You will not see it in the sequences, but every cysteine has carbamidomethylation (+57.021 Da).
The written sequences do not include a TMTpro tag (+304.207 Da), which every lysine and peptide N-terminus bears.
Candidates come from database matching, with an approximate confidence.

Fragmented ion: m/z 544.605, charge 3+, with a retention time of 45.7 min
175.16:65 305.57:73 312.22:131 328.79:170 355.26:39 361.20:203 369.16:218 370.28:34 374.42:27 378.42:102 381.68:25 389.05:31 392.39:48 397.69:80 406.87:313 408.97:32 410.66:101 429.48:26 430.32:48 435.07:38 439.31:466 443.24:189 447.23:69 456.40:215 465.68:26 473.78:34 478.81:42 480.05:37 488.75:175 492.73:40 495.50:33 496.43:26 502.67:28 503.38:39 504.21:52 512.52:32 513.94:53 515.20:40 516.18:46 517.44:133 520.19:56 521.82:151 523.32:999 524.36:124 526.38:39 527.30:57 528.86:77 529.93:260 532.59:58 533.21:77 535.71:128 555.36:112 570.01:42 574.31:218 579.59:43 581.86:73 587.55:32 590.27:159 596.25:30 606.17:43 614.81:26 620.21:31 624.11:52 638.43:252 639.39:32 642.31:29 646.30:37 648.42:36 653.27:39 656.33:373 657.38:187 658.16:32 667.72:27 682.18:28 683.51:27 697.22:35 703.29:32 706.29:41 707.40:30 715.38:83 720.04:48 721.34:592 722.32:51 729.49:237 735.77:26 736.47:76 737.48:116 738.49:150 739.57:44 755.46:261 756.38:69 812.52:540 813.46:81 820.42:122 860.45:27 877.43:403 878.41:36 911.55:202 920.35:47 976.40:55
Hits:
1. SYTVGVMM[Oxidation]MHR: 0.75
2. SYTVGVM[Oxidation]MMHR: 0.15
3. SYTVGVMMM[Oxidation]HR: 0.10
Too few site-determining ions to place the modification firmly.
Source protein: Serpin H1 (SERPINH1, P50454)
Residues: 229-239
Species: Homo sapiens
Measured neutral mass: 1630.793 Da
Peak labels for the first candidate:
- y1, 175.16
- y2, 312.22
- y3, 443.24
- y4, 590.27
- y5, 721.34
- y5²⁺, 361.20
- y6, 820.42
- y6²⁺, 410.66
- y7, 877.43
- y7²⁺, 439.31
- y8, 976.40
- y8²⁺, 488.75
- b2, 555.36
- b3, 656.33
- b3²⁺, 328.79
- b4, 755.46
- b4²⁺, 378.42
- b5, 812.52
- b5²⁺, 406.87
- b6, 911.55
- b6²⁺, 456.40
- b7²⁺, 521.82
- b10²⁺, 729.49
- b3-H2O, 638.43
- b4-H2O, 737.48
- a2, 527.30
- b3-H2O 13C, 639.39
- b3 13C, 657.38
- y5 13C, 722.32
- b4 13C, 756.38
- b5 13C, 813.46
- y7 13C, 878.41

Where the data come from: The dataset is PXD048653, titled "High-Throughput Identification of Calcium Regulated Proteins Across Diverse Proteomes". Sample origin: Homo sapiens. Sample details: strain: HEK293T; material: cell lysate, soluble fraction after heating; treatment: thermal gradient 42-62 °C (PISA); fraction: 2. The proteins had been digested by trypsin. The instrument was Orbitrap Eclipse, and the fragmentation method was CID. Fragment masses are of low resolution, good to about 0.5 m/z.